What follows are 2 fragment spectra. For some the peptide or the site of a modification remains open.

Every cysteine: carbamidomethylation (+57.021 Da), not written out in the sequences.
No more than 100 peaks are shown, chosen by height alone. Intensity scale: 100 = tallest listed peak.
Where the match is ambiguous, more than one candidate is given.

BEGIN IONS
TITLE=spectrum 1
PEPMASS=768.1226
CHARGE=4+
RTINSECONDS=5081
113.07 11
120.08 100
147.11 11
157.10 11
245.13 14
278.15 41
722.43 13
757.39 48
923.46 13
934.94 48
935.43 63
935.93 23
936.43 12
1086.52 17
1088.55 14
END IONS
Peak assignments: y1 = 147.11, y2 = 278.15, y9 = 1086.52, y17²⁺ = 934.94, b7 = 757.39, b10 = 1088.55, b9-H2O = 923.46, int. IM = 245.13, immonium F = 120.08, y17²⁺ 13C = 935.43, y17²⁺ 13C2 = 935.93, y17²⁺ 13C3 = 936.43
Best candidate: APEALFQPSFLGMESAGIHETTYNSIMK (low, 60%)

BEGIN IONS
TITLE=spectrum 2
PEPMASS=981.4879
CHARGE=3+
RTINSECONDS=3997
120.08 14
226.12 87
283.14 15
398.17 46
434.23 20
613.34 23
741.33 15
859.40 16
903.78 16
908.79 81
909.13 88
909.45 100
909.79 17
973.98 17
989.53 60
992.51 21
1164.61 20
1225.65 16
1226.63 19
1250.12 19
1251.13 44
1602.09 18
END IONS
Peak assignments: y4 = 434.23, y10 = 989.53, y12 = 1225.65, y12²⁺ = 613.34, y25²⁺ = 1250.12, y27³⁺ = 908.79, int. PQG = 283.14, int. PQGD = 398.17, immonium F = 120.08, y27³⁺ 13C = 909.13, y27³⁺ 13C2 = 909.45, y27³⁺ 13C3 = 909.79
Best candidate: FAPQGDGSTVVNTDSLQHVATNLGVSAEK (low, 60%)

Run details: The proteins packaged in purified particles of medusavirus, a large DNA virus from hot spring water that infects Acanthamoeba, were identified. A single shotgun proteomics run of the purified virions was acquired. Proteins were digested with trypsin. Acquisition was done on Q Exactive Plus.